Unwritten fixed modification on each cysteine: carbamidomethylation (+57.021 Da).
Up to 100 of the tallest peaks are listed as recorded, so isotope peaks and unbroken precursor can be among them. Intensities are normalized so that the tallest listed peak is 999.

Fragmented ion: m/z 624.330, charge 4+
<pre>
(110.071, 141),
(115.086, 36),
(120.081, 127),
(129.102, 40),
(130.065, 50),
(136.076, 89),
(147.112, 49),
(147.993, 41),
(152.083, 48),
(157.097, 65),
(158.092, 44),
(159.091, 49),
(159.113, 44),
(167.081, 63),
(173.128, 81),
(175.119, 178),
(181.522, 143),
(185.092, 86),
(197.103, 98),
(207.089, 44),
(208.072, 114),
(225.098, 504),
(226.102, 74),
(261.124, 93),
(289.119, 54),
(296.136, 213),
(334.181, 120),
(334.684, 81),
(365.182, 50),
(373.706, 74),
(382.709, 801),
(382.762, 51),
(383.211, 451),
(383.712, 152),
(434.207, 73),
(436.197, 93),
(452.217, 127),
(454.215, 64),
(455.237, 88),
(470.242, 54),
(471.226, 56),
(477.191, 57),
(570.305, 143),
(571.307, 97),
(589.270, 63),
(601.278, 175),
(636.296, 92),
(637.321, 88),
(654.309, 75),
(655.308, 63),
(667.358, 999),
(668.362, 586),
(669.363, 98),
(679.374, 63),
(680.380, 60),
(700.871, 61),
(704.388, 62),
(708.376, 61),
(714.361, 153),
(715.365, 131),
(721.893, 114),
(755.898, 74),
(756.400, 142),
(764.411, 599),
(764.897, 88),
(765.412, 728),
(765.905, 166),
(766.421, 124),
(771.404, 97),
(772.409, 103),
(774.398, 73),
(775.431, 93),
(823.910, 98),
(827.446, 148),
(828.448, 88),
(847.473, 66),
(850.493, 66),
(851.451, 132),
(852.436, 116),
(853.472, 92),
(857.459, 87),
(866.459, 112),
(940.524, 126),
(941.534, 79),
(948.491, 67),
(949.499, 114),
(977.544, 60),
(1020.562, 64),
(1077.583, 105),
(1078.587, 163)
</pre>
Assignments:
y5+ 667.358
y6++ 382.709
y6+ 764.411
y5+ 13C 668.362
b2+ 225.098
y6++ 13C 383.211
b3+ 296.136
y1+ 175.119
b6+ 601.278
b7+ 714.361
y6++ 13C2 383.712
b8+ 827.446
y4+ 570.305
Imm-H 110.071
y7+ 851.451
b7+ 13C 715.365
Imm-F 120.081
b9+ 940.524
y5++ 334.181
b10+ 1077.583
a2+ 197.103
y5+ 13C2 669.363
y4+ 13C 571.307
b5-H2O+ 436.197
b15-H2O++ 764.897
b8+ 13C 828.448
SP internal 185.092
y5++ 13C 334.684
b9+ 13C 941.534
b2+ 13C 226.102
y6-H2O++ 373.706
y8+ 948.491
SP-CO internal 157.097
b5+ 454.215
SP-H2O internal 167.081
b2-H2O+ 207.089
y1-NH3+ 158.092
Interpretation: SHASAFLLLHPPTSSPSPPTFFR (99%)
Modifications: none; Elemental formula: C117H172N30O31; Share of listed intensity explained: 60%; Backbone bonds with an ion: 14 of 22; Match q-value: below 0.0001; Protein: Vacuolar proton translocating ATPase subunit, putative (TGME49_290720, S8F3H5); Location: 500-522

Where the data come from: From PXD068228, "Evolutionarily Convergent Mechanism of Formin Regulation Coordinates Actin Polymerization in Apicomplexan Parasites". The sample was taken from Toxoplasma gondii ME49. Conditions of this sample: strain: ME49; extract: in-gel tryptic digest. The proteins had been digested by trypsin. The mass spectrometer was Orbitrap Eclipse.